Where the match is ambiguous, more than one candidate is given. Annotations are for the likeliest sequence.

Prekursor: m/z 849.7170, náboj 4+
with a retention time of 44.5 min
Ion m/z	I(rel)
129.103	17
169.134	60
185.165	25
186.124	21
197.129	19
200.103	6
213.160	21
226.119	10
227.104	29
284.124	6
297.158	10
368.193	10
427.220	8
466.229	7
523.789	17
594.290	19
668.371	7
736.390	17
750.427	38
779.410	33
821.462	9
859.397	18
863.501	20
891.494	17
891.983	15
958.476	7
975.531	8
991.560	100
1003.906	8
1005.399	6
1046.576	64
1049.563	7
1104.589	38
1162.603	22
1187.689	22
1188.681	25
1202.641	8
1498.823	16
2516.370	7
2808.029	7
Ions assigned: 750.427 = y7, 821.462 = y8, 1046.576 = y10, 523.789 = y10 2+, 891.494 = y17 2+, 1104.589 = y21 2+, 1202.641 = y23 2+, 213.160 = b2, 863.501 = b9, 991.560 = b10, 1187.689 = b12, 129.103 = y1-H2O, 185.165 = a2, 169.134 = int(PV-CO), 186.124 = int(GK), 197.129 = int(PV), 200.103 = int(AQ), 226.119 = int(QP), 227.104 = int(PE), 284.124 = int(PGE), 297.158 = int(AQP), 368.193 = int(PAAQ), 427.220 = int(PESL), 466.229 = int(PEPAA), 594.290 = int(PEPAAQ)
Peptide candidates:
* VLGKPEPAAQPVPESLPGEPEILPQAPANAHLK with an M+1 precursor (confidence 90%)
Modified residues: none | Calculated mass: 3393.8296 Da | Share of listed intensity explained: 75% | Cleavages seen: 8 of 32 | Protein: Protein AATF (AATF, Q9NY61) | Residues: 419-451 | Taxon: Homo sapiens

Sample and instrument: Organism of origin: Homo sapiens. Protein digestion was performed with trypsin. The fragmentation method was HCD.